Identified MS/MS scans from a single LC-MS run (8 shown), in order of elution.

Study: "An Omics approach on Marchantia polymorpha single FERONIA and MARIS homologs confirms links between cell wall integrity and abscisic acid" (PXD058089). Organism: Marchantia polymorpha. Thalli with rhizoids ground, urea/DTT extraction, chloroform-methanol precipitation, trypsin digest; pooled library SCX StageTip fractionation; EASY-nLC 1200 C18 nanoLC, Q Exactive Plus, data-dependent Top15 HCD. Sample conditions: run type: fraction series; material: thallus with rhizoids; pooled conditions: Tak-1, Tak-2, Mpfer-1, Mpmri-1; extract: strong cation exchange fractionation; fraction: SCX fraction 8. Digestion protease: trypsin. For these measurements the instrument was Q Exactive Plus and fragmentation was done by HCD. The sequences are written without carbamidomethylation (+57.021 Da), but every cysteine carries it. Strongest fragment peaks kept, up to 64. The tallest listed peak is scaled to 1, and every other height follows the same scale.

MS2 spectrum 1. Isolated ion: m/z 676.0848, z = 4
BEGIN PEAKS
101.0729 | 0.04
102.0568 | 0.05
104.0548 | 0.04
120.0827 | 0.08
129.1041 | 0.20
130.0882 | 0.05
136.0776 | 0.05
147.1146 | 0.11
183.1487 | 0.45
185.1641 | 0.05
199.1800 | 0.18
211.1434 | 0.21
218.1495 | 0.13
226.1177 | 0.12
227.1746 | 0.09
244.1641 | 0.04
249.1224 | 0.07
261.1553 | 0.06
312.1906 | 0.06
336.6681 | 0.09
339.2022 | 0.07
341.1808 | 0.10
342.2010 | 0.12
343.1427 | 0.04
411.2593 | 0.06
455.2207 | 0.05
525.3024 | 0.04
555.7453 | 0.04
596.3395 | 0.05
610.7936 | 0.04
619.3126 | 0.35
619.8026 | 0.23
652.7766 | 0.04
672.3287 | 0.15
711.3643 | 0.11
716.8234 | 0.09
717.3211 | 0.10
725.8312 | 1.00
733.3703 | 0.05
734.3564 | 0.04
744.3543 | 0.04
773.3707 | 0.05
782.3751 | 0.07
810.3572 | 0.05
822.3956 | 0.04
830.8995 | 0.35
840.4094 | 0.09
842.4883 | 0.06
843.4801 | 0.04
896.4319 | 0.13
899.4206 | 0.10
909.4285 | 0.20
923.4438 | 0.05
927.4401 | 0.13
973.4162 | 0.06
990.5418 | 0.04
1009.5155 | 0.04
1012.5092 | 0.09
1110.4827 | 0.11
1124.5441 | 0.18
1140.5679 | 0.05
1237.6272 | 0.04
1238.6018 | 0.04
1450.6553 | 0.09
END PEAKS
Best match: TPIVNADESLPIPDKHNDFYSEAK via the M+1 peak
Certainty: 0.99
Other candidates: none
Fragment matches: 120.0827 Imm-F, 130.0882 y1-17, 136.0776 Imm-Y, 147.1146 y1, 183.1487 int PI-28, 211.1434 int PI, 218.1495 y2, 312.1906 b3, 341.1808 int PDK, 411.2593 b4, 525.3024 b5, 555.7453 y9^2, 596.3395 b6, 610.7936 y10-18^2, 711.3643 b7, 716.8234 y12-18^2, 717.3211 y12-17^2, 725.8312 y12^2, 744.3543 y6, 773.3707 y13-18^2, 782.3751 y13^2, 822.3956 b8-18, 830.8995 y14^2, 840.4094 b8, 909.4285 b9-18, 927.4401 b9, 973.4162 y8, 1110.4827 y9, 1450.6553 y12

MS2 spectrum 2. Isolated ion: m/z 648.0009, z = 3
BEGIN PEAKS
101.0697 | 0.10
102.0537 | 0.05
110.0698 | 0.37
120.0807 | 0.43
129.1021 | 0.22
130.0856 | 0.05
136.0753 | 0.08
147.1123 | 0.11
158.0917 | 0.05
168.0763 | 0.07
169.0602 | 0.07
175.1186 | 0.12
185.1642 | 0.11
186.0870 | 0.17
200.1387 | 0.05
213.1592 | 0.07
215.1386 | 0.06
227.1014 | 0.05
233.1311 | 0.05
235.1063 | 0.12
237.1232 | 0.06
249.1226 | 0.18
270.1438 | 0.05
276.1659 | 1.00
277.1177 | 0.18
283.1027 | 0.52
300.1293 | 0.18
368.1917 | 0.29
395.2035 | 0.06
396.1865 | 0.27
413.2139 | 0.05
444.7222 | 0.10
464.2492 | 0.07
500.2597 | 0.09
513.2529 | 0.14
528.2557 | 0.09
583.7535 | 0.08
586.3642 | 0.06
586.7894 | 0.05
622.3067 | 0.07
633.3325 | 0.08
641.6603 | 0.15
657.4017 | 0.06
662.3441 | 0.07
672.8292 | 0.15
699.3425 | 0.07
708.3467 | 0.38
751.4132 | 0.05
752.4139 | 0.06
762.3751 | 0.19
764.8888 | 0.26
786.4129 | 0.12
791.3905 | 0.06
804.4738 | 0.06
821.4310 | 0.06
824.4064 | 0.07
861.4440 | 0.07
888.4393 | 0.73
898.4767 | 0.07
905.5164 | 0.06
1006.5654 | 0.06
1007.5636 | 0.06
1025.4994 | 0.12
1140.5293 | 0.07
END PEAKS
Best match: QGNLLATAFHPELTGDTR via the M+1 peak
Certainty: 0.99
Other candidates: none
Fragment matches: 101.0697 a1, 102.0537 Imm-E, 110.0698 Imm-H, 120.0807 Imm-F, 158.0917 a2, 168.0763 b2-18, 169.0602 b2-17, 175.1186 y1, 186.0870 b2, 215.1386 int LT, 227.1014 int PE, 276.1659 y2, 283.1027 b3-17, 300.1293 b3, 395.2035 b4-18, 396.1865 b4-17, 413.2139 b4, 444.7222 y8^2, 513.2529 y9^2, 586.7894 y10^2, 622.3067 y11^2, 641.6603 precursor-18^3, 662.3441 y6, 672.8292 y12^2, 699.3425 y13-18^2, 708.3467 y13^2, 751.4132 b8-18, 752.4139 b8-18 isotope, 764.8888 y14^2, 791.3905 y7, 821.4310 y15^2, 824.4064 b16-18^2, 888.4393 y8, 898.4767 b9-18, 1025.4994 y9

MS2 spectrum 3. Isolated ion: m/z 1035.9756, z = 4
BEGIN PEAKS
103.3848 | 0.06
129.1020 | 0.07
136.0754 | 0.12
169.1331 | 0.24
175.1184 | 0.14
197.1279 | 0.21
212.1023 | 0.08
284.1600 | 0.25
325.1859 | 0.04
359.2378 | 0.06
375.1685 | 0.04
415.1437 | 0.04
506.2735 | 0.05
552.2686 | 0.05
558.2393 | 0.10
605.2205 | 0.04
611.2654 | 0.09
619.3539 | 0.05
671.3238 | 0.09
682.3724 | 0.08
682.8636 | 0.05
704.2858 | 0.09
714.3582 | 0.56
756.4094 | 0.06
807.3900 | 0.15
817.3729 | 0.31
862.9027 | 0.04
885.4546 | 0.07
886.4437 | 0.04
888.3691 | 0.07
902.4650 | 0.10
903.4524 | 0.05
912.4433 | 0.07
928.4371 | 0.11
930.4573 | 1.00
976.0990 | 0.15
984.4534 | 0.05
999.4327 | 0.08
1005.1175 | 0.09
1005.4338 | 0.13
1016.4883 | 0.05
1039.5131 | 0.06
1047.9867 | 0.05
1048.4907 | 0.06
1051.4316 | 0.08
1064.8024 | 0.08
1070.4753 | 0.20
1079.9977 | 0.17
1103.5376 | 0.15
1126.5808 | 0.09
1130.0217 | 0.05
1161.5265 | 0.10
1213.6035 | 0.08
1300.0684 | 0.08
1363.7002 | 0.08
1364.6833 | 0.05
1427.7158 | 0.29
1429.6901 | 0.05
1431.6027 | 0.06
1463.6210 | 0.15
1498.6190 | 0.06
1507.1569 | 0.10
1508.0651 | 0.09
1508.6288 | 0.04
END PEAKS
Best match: MKDEAELIPVSPDDGGYYSSENQGEPNISMEHLM(ox)AIR via the M+2 peak
Certainty: 0.99
Other candidates: none
Fragment matches: 136.0754 Imm-Y, 169.1331 int PV-28, 175.1184 y1, 197.1279 int PV, 212.1023 int PN, 284.1600 int PVS, 325.1859 int PNI, 359.2378 y3, 375.1685 b3, 415.1437 int SPDD, 506.2735 y4, 552.2686 y9^2, 605.2205 int PDDGGY, 611.2654 int PVSPDD, 619.3539 y5, 704.2858 b6, 714.3582 y12^2, 756.4094 y6, 807.3900 y14^2, 817.3729 b7, 862.9027 y15-17^2, 885.4546 y7, 902.4650 a8, 912.4433 b8-18, 928.4371 y16^2, 930.4573 b8, 976.0990 y26^3, 984.4534 y17-17^2, 1005.1175 y27^3, 1016.4883 y8, 1047.9867 y19-64^2, 1048.4907 y19-64^2 isotope, 1070.4753 y29^3, 1079.9977 y19^2, 1103.5376 y9, 1126.5808 b10, 1161.5265 y20^2, 1213.6035 b11, 1300.0684 y23^2, 1427.7158 y12, 1463.6210 y26^2, 1498.6190 y27-17^2, 1507.1569 y27^2

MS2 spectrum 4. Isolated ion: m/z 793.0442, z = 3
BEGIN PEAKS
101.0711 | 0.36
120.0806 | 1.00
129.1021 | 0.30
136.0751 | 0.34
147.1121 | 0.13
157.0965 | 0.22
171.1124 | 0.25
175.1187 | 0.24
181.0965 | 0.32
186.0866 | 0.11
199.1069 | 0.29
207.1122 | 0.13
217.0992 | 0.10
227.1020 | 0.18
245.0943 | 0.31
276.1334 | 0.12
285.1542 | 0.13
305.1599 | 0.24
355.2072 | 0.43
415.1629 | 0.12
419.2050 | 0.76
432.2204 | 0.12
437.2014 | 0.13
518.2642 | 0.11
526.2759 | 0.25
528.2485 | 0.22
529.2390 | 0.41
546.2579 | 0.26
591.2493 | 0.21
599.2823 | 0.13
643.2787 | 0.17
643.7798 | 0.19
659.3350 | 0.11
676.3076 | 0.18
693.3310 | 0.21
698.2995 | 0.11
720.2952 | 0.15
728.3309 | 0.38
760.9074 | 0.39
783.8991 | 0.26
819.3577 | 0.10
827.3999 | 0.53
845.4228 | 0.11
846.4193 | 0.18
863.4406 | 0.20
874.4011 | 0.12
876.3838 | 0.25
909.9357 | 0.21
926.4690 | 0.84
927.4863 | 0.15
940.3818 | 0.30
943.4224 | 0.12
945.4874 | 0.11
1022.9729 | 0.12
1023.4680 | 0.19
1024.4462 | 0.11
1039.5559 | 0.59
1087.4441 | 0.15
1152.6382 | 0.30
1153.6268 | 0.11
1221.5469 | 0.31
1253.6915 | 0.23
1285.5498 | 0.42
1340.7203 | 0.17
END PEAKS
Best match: QFGNVFIGVQPTFGYEGDPM(ox)R via the M+2 peak
Certainty: 0.95
Other candidates: none
Fragment matches: 101.0711 a1, 120.0806 Imm-F, 129.1021 int GV-28, 136.0751 Imm-Y, 157.0965 int GV, 171.1124 int IG, 175.1187 y1, 181.0965 int PT-18, 199.1069 int PT, 217.0992 int PM(ox)-28, 245.0943 int PM(ox), 276.1334 b2, 285.1542 int GVQ, 305.1599 a3, 355.2072 y3-64, 419.2050 y3, 528.2485 b5-18, 529.2390 b5-17, 546.2579 b5, 591.2493 y5, 643.2787 y11^2, 643.7798 y11^2 isotope, 676.3076 b6-17, 693.3310 b6, 698.2995 y12-18^2, 720.2952 y6, 819.3577 y7-64, 845.4228 b8-18, 846.4193 b8-17, 863.4406 b8, 876.3838 y8-64, 940.3818 y8, 945.4874 b9-17, 1087.4441 y9, 1221.5469 y11-64, 1285.5498 y11

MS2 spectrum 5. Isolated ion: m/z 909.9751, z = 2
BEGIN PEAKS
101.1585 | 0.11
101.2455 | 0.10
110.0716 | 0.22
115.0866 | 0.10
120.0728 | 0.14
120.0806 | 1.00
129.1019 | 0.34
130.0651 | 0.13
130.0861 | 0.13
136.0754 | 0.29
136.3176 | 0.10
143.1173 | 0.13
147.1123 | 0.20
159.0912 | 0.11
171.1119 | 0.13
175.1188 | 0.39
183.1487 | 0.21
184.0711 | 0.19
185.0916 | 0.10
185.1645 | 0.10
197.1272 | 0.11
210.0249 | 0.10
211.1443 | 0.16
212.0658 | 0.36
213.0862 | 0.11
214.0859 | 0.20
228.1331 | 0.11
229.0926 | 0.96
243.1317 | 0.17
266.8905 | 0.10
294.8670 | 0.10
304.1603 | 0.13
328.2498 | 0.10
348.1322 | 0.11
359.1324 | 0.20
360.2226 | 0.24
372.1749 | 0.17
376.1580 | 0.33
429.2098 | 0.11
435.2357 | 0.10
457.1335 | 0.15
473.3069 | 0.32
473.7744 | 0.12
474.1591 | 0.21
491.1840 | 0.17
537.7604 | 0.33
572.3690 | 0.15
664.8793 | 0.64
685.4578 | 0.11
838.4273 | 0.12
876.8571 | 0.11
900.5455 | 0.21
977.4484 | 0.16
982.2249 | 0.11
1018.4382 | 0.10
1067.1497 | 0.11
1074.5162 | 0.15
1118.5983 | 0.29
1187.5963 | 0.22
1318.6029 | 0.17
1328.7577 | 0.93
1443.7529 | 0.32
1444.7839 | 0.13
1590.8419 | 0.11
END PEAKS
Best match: NNFDPLW(diox)NTLVLGGVK
Certainty: 0.90
Other candidates: none
Fragment matches: 120.0806 Imm-F, 129.1019 y1-18, 130.0861 y1-17, 143.1173 int LG-28, 147.1123 y1, 159.0912 Imm-W, 171.1119 int LG, 183.1487 int PL-28, 185.0916 int DP-28, 211.1443 int PL, 212.0658 b2-17, 213.0862 int DP, 228.1331 int LGG, 229.0926 b2, 359.1324 b3-17, 360.2226 y4, 376.1580 b3, 429.2098 int PLW(diox), 473.3069 y5, 474.1591 b4-17, 491.1840 b4, 572.3690 y6, 664.8793 y12^2, 685.4578 y7, 900.5455 y9, 1328.7577 y12, 1590.8419 y14

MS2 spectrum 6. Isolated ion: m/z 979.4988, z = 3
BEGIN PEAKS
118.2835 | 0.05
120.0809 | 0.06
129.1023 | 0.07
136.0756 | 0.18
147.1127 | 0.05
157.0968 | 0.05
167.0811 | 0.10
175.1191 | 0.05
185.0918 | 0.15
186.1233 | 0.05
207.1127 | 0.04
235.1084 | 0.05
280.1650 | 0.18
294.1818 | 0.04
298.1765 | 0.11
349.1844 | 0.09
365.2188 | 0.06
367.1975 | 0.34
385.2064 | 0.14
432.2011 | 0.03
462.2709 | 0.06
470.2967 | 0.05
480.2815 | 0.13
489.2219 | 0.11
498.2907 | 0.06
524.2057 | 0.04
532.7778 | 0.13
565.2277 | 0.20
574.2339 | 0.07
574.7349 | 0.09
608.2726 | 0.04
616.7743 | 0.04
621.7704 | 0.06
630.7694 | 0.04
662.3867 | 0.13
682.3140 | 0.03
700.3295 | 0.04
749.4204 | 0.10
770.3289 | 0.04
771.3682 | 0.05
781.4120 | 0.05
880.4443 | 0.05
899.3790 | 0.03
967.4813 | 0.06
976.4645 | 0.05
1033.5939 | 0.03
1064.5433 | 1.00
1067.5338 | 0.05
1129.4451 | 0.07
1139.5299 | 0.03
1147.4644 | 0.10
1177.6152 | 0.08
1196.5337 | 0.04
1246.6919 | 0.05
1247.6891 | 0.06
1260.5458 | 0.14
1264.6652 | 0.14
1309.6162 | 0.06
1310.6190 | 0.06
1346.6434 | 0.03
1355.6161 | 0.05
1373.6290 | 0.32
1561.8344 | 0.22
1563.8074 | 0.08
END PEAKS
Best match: YAYKDEEM(ox)TLIPSISLPSMSPTVAFK via the M+2 peak
Certainty: 0.90
Other candidates: none
Fragment matches: 120.0809 Imm-F, 129.1023 y1-18, 136.0756 Imm-Y, 147.1127 y1, 157.0968 int PS-28, 167.0811 int PS-18, 185.0918 int PS, 207.1127 a2, 235.1084 b2, 280.1650 int IPS-18, 294.1818 y2, 298.1765 int IPS, 365.2188 y3, 385.2064 int PSIS, 498.2907 int PSISL, 532.7778 y10^2, 565.2277 b9-18^2, 574.2339 b9^2, 574.7349 b9^2 isotope, 621.7704 b10-18^2, 630.7694 b10^2, 662.3867 y6, 749.4204 y7, 770.3289 b6, 781.4120 y15^2, 880.4443 y8, 899.3790 b7, 967.4813 y9, 1064.5433 y10, 1129.4451 b9-18, 1147.4644 b9, 1177.6152 y11, 1260.5458 b10, 1264.6652 y12, 1355.6161 b11-18, 1373.6290 b11, 1561.8344 y15

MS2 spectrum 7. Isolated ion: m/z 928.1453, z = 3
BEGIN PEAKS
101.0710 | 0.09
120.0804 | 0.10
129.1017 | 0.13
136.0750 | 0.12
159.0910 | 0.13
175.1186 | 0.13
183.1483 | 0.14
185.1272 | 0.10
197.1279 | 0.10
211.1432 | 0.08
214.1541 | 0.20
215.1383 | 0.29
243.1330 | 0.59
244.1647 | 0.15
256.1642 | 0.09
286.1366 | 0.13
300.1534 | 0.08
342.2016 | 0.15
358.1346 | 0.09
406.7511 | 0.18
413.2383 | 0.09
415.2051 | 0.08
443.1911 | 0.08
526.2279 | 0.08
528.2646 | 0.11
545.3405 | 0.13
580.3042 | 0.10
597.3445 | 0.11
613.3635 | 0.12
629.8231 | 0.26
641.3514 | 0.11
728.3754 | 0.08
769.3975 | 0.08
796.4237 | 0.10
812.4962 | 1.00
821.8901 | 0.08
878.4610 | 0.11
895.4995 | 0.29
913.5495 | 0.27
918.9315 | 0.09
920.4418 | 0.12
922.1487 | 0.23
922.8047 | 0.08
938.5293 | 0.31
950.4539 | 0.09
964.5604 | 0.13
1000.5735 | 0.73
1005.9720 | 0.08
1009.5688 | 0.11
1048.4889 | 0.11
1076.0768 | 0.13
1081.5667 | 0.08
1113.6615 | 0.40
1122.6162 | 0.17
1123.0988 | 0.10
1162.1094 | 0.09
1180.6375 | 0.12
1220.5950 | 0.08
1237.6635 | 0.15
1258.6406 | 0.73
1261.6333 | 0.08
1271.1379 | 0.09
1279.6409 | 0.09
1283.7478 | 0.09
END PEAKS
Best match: IEVADLLQANQNDVPIQMFQVMHK via the M+1 peak
Certainty: 0.90
Other candidates: none
Fragment matches: 101.0710 Imm-Q, 120.0804 Imm-F, 129.1017 y1-18, 215.1383 a2, 243.1330 b2, 286.1366 int VAD, 300.1534 int EVA, 342.2016 b3, 358.1346 int QND, 413.2383 b4, 415.2051 y3, 528.2646 b5, 629.8231 y10^2, 641.3514 b6, 920.4418 y7, 950.4539 y16^2, 1005.9720 y17-17^2, 1048.4889 y8, 1220.5950 y21^2, 1258.6406 y10, 1261.6333 y22-17^2

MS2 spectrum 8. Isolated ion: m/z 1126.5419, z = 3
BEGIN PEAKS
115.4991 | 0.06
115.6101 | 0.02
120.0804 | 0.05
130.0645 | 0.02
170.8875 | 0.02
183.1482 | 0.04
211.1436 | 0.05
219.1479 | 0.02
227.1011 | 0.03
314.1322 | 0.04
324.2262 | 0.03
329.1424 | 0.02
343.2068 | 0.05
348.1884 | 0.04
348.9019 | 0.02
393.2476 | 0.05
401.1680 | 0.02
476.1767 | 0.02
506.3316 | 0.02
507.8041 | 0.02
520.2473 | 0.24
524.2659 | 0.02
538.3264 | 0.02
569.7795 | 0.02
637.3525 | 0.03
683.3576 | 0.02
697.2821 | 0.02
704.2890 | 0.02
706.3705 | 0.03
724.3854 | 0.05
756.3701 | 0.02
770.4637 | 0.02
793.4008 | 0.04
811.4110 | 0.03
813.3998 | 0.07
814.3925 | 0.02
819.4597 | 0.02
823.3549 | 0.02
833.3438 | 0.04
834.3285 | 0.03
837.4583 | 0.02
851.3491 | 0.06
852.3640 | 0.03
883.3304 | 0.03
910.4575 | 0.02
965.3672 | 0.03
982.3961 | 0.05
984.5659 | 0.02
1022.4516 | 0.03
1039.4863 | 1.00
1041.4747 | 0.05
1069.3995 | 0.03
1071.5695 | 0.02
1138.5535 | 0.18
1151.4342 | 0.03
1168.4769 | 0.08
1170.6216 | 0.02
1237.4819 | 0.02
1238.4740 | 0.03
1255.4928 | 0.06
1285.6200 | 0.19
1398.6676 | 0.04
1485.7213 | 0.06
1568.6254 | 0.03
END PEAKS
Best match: VDNVM(ox)EFMWSPTDPLLSLFVPEGGGGNQPAR via the M+1 peak
Certainty: 0.90
Other candidates: none
Fragment matches: 120.0804 Imm-F, 183.1482 int PL-28, 211.1436 int PL, 227.1011 int PE, 314.1322 int PTD, 324.2262 int PLL, 329.1424 b3, 343.2068 y3, 348.1884 int SLF, 476.1767 int DNVM(ox), 520.2473 y11^2, 524.2659 int PTDPL, 569.7795 y12^2, 637.3525 int PTDPLL, 704.2890 b6, 756.3701 y8, 813.3998 y9, 823.3549 a7, 833.3438 b7-18, 834.3285 b7-17, 851.3491 b7, 965.3672 b8-17, 982.3961 b8, 1022.4516 y11-17, 1039.4863 y11, 1138.5535 y12, 1151.4342 b9-17, 1168.4769 b9, 1237.4819 b10-18, 1238.4740 b10-17, 1255.4928 b10, 1285.6200 y13, 1485.7213 y15, 1568.6254 b13